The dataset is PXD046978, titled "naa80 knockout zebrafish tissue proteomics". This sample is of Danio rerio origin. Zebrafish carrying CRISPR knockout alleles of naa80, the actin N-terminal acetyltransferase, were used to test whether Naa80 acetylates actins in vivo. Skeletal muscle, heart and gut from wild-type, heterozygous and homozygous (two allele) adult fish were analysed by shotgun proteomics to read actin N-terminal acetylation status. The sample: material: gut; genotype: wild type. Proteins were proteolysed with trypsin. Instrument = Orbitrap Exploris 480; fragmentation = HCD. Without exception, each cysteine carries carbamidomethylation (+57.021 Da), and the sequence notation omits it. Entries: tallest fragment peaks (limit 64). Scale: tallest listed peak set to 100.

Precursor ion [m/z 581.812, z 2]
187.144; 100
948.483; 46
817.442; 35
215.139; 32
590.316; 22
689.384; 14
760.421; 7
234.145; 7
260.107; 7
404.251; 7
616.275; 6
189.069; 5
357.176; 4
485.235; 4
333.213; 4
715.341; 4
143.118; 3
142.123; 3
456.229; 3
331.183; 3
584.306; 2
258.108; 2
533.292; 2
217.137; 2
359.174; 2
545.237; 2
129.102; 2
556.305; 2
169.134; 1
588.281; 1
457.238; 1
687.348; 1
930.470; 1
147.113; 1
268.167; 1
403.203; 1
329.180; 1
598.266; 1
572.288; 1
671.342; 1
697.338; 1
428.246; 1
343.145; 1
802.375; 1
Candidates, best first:
  TIMGAVGEAVSK: 0.99
Elemental formula: C49H87N13O17S
Theoretical neutral mass: 1161.6064 Da
Explained intensity: 87%
Bond coverage: 10 of 11
From protein: Hemoglobin subunit alpha (hbaa1, Q803Z5)
Organism: Danio rerio
Observed mass: 1161.609 Da
Stretches of unproven order: T1-I2
Fragment annotation: a2+ = 187.14 | y10+ = 948.48 | y9+ = 817.44 | b2+ = 215.14 | y6+ = 590.32 | y7+ = 689.38 | y8+ = 760.42 | y2+ = 234.15 | int(MGA) = 260.11 | y4+ = 404.25 | int(MG) = 189.07 | int(AVGE) = 357.18 | y3+ = 333.21 | b5-H2O+ = 456.23 | int(GEA) = 258.11 | y5+ = 533.29 | int(MGAV) = 359.17 | y1-H2O+ = 129.10 | y10-H2O+ = 930.47 | y1+ = 147.11 | b4+ = 403.20